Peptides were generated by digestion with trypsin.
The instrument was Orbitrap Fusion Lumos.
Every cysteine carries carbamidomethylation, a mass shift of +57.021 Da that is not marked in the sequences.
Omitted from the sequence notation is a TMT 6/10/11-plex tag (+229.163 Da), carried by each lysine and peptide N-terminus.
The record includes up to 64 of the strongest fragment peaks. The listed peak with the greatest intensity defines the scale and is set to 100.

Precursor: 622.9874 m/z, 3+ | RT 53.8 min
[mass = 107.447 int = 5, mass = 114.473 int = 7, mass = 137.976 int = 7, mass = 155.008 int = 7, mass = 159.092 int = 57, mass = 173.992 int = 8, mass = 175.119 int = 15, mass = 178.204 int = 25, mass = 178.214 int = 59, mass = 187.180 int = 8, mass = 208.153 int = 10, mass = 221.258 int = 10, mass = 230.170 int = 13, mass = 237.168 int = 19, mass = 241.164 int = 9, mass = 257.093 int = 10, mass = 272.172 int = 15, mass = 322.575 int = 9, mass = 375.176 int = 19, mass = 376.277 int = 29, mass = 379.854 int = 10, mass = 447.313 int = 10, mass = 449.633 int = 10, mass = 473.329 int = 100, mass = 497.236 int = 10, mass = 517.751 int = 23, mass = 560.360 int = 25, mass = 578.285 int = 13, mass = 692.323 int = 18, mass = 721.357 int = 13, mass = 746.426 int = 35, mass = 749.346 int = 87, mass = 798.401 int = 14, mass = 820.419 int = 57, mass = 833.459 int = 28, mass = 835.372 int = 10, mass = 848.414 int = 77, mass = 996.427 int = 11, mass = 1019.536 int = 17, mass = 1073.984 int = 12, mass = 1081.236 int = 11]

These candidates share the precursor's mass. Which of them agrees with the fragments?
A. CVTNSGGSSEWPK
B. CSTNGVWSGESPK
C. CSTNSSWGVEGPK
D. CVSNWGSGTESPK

B
b and y ion matches: 5 for A, 11 for B, 5 for C and 4 for D.

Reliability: secure, 99%
Peak identities: 376.28: y1; 473.33: y2; 237.17: y2 2+; 560.36: y3; 746.43: y5; 833.46: y6; 1019.54: y7; 578.29: b3; 692.32: b4; 749.35: b5; 848.41: b6; 272.17: y3-NH3 2+; 820.42: a6; 159.09: imm. W; 230.17: cleaved tag